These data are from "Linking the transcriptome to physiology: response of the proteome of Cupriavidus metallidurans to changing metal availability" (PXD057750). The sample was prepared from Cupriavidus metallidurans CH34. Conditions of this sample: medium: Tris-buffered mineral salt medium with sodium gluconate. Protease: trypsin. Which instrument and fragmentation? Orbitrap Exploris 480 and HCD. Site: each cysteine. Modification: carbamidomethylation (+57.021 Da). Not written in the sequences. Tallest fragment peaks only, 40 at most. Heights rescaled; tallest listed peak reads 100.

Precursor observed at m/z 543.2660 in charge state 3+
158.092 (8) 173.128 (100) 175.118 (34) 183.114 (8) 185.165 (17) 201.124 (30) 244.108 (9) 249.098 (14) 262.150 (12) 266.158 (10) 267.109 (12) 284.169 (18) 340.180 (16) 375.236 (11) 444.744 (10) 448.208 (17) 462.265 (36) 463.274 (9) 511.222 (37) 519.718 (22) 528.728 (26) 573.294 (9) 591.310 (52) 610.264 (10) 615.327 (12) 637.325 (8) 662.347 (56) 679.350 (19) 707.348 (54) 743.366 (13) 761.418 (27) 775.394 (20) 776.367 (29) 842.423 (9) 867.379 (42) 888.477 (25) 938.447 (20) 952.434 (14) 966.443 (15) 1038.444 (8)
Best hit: [-18.0106]-EGADRPVCVAESISR
Probability: 0.70
Not ruled out: anything else, 0.30
Precursor neutral mass: 1626.776 Da
Peak assignments: 173.128 = int(SI-CO); 662.347 = y6; 707.348 = b7; 591.310 = y5; 867.379 = b8; 511.222 = b5; 462.265 = y4; 175.118 = y1; 201.124 = int(SI); 761.418 = y7; 938.447 = a9; 679.350 = a7; 966.443 = b9; 262.150 = y2; 375.236 = y3; 573.294 = y5-H2O; 158.092 = y1-NH3; 183.114 = int(SI-H2O)